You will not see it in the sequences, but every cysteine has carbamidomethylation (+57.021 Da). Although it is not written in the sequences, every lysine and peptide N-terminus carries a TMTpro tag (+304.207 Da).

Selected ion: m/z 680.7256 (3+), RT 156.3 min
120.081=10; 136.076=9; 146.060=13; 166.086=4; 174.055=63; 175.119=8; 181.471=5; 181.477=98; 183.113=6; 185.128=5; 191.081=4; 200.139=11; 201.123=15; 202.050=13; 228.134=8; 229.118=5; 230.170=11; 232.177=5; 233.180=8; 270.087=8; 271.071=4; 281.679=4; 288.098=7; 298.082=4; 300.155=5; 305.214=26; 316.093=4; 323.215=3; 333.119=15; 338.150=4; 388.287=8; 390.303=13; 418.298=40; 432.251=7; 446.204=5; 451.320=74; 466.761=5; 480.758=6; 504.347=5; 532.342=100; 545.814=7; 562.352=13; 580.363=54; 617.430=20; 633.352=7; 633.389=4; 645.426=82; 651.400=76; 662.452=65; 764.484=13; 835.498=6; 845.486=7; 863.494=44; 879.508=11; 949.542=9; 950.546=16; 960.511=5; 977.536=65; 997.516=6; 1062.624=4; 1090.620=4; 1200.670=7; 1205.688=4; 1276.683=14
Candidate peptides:
1. LNIW(diox)NIADIAEK: high, 90%
PTMs: dioxidation on W4
Calculated mass: 2039.1548 Da
Bond coverage: 11 of 11
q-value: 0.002
Organism: Mus musculus
Observed mass: 2039.155 Da
Ions assigned: {"451.320": "y1 +K", "580.363": "y2 +E", "651.400": "y3 +A", "764.484": "y4 +I", "879.508": "y5 +D", "950.546": "y6 +A", "418.298": "b1 +L", "532.342": "b2 +N", "645.426": "b3 +I", "863.494": "b4 +W(diox)", "977.536": "b5 +N", "1090.620": "b6 +I", "1276.683": "b8 +AD", "562.352": "y2-H2O", "281.679": "y2-H2O 2+", "633.389": "y3-H2O", "845.486": "b4-H2O", "960.511": "b5-NH3", "390.303": "a1", "504.347": "a2", "617.430": "a3", "835.498": "a4", "949.542": "a5", "1062.624": "a6", "185.128": "int(IA)", "200.139": "int(NI-CO)", "201.123": "int(DI-CO)", "228.134": "int(NI)", "229.118": "int(DI)", "300.155": "int(IAD)", "333.119": "int(W(diox)N)", "446.204": "int(NIW(diox))", "305.214": "cleaved tag"}

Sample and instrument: Species in the dataset: Homo sapiens and Mus musculus. Experimental condition: run type: fraction series; material: hippocampus; tmt channels: wild type and Crbn knockout mice (4 each); fraction: 4. The digest was prepared with trypsin. Tandem mass spectra were obtained on Orbitrap Eclipse by means of HCD fragmentation.